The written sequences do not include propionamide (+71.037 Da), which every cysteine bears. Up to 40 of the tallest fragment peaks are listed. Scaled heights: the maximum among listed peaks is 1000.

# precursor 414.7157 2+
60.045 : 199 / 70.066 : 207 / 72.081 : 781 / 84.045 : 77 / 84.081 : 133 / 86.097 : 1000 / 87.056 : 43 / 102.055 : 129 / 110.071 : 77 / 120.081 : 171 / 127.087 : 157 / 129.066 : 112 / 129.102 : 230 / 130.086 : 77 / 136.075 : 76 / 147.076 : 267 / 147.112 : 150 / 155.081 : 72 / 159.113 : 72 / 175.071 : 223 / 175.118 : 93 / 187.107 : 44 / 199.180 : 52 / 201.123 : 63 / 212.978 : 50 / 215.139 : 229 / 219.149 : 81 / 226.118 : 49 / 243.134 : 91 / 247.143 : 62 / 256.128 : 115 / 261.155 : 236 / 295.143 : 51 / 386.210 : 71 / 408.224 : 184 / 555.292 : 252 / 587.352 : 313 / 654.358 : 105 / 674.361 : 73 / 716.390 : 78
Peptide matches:
1. SSVFFNK: secure, 99%
PTMs: none | Molecular formula: C39H57N9O11 | Calculated monoisotopic mass: 827.4178 Da | Cleavages seen: 5 of 6 | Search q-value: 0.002 | Source protein: 10-formyltetrahydrofolate dehydrogenase (ALDH1L1, E1BMG9) | Precursor neutral mass: 827.417 Da
Fragment annotation: y1+ at 147.11, y2+ at 261.16, y3+ at 408.22, y4+ at 555.29, y5+ at 654.36, b2+ at 175.07, y1-H2O+ at 129.10, y1-NH3+ at 130.09, b3-H2O+ at 256.13, a1+ at 60.05, a2+ at 147.08, internal SV-CO at 159.11, internal SV at 187.11, internal VF-CO at 219.15, internal VF at 247.14, internal FF at 295.14, imm V at 72.08, imm K-NH3 at 84.08, imm N at 87.06, imm F at 120.08

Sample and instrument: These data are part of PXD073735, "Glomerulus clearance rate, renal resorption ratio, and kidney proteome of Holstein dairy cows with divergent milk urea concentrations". The sample derives from Bos taurus. The sample: strain: German Holstein; material: kidney cortex and medulla; medium: total mixed ration, 15% crude protein. Enzyme: trypsin. Acquisition was done on Q Exactive HF.